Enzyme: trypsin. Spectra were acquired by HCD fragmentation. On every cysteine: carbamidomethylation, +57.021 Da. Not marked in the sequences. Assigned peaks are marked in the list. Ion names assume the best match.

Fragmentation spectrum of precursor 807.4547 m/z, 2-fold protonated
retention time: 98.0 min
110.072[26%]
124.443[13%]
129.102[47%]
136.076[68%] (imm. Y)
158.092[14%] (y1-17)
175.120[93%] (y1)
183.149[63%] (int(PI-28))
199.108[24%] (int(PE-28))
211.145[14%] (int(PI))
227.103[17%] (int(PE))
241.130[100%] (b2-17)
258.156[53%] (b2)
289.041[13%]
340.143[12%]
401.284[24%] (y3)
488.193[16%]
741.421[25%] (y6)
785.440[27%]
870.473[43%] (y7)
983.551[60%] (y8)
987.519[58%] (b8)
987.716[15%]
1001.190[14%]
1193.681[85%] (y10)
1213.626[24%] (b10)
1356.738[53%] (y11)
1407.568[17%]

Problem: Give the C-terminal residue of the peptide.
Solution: Arginine (R).

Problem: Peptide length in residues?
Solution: Residue count: 13.

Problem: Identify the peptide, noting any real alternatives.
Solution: TRYPILENPEILR, very high